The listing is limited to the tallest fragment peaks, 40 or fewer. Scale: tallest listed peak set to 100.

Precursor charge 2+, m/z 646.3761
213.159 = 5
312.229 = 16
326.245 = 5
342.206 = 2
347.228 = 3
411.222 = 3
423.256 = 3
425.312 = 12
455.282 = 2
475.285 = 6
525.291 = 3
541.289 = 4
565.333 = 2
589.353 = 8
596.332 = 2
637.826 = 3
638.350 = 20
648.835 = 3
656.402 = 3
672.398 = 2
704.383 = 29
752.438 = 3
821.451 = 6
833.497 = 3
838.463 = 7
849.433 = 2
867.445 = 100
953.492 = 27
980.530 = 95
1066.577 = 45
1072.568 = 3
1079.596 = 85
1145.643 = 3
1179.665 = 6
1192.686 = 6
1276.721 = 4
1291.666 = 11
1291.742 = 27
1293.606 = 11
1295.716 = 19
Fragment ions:
347.228: y2 +K[+72.0211]K
589.353: y4 +EI
704.383: y5 +D
867.445: y6 +Y
980.530: y7 +L
1079.596: y8 +V
1192.686: y9 +L
213.159: b2 +VL
312.229: b3 +V
425.312: b4 +L
1145.643: b9
849.433: y6-H2O
1291.742: precursor
326.245: int(LVL)
Rank 1: VLVLYDEIK[+72.0211]K, 0.90
Mods: lactylation on K9 | Error: -4.5 ppm | Explained intensity: 66% | Bonds covered: 8 of 9 | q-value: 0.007 | Observed mass: 1290.738 Da

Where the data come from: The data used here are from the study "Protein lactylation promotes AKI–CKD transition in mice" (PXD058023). This sample is of Mus musculus origin. Kidney tissue ground in liquid nitrogen and lysed in 8 M urea with deacetylase inhibitors (NAM, TSA). Proteins reduced with DTT, alkylated with iodoacetamide and digested with trypsin. Lactyl-lysine peptides enriched, analysed by LC-MS/MS on a timsTOF Pro. Experimental condition: material: kidney. The proteins underwent trypsin digestion. Spectra from timsTOF Pro. These are deconvoluted peaks, so an ion of higher charge, the precursor included, can appear at its 1+ m/z.